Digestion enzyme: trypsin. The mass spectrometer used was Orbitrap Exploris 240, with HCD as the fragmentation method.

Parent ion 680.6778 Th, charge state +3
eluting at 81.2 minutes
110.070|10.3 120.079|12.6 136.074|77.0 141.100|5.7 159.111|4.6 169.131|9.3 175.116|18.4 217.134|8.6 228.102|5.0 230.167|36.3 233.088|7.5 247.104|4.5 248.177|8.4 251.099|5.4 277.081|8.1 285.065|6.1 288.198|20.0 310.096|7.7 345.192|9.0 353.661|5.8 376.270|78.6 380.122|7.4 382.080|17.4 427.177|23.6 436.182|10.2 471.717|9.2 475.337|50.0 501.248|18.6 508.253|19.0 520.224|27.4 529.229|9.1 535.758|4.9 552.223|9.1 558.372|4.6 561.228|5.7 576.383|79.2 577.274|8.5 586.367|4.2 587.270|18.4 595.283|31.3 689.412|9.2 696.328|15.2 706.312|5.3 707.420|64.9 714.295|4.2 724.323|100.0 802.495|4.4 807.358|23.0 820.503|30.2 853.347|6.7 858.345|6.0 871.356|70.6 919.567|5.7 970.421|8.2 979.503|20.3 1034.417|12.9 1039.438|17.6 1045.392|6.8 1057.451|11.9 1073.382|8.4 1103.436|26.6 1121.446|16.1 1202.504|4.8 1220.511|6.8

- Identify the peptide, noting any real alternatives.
  [+229.1629]-DYSEM[+15.9949]YSVIMTVK[+229.1629]
Match confidence: high
Other candidates: n/a

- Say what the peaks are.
  136.074,Y immonium
230.167,whole tag
233.088,internal YS-H2O
251.099,internal YS
277.081,internal EM[+15.9949]
345.192,b1
376.270,y1
475.337,y2
508.253,b2
558.372,y3-H2O
576.383,y3
577.274,b3-H2O
595.283,b3
689.412,y4-H2O
696.328,a4
706.312,b4-H2O
707.420,y4
724.323,b4
802.495,y5-H2O
807.358,b5-CH4SO
820.503,y5
853.347,b5-H2O
871.356,b5
919.567,y6
970.421,b6-CH4SO
1034.417,b6
1057.451,b7-CH4SO
1103.436,b7-H2O
1121.446,b7
1202.504,b8-H2O
1220.511,b8

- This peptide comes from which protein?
  Sodium-dependent neutral amino acid transporter SLC6A17 (Slc6a17, Q8BJI1), residues 401 to 413.

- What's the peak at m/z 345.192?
  The signal at m/z 345.192 corresponds to b1, namely the first residue (D), charge 1+.

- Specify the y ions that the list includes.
  y1, y2, y3, y4, y5 and y6.